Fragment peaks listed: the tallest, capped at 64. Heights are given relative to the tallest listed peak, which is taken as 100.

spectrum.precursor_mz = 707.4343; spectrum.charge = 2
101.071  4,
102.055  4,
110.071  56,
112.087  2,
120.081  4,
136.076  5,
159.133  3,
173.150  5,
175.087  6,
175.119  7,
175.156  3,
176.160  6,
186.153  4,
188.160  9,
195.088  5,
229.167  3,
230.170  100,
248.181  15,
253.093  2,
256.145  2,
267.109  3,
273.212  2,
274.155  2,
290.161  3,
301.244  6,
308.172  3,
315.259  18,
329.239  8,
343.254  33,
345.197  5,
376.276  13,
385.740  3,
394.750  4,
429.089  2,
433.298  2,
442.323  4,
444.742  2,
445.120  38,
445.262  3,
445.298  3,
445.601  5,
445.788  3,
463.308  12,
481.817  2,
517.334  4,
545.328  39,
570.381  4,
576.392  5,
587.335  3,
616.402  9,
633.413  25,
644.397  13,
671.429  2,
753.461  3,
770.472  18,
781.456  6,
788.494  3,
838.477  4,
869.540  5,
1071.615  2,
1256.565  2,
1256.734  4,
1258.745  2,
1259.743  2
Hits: {"(tmt)-LW(ox)VHGLSK(tmt)": "90%"}
PTMs: a TMT 6/10/11-plex tag on the N-terminus, oxidation on W2 and a TMT 6/10/11-plex tag on K8
Chemical formula: C61[13C]8H110N14[15N]2O15
Monoisotopic mass: 1412.8546 Da
Mass error: -0.4 ppm
Matched intensity: 65%
Bonds covered: 7 of 7
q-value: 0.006
Precursor neutral mass: 1412.854 Da
Order not shown by the fragments: none
Assignments: 110.071 Imm-H, 195.088 internal-HG, 230.170 cleaved tag, 308.172 internal-HGL, 315.259 a1, 343.254 b1, 376.276 y1, 385.740 y5++, 445.298 y2-H2O, 463.308 y2, 517.334 a2, 545.328 b2, 576.392 y3, 616.402 a3, 633.413 y4, 644.397 b3, 753.461 a4, 770.472 y5, 781.456 b4, 838.477 b5, 869.540 y6, 1071.615 y7

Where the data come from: The biological source of the sample is Homo sapiens. Sample conditions: material: seminal plasma. Proteolysis was carried out with trypsin. Mass spectrometer: LTQ Orbitrap Velos. Fragmentation method: HCD.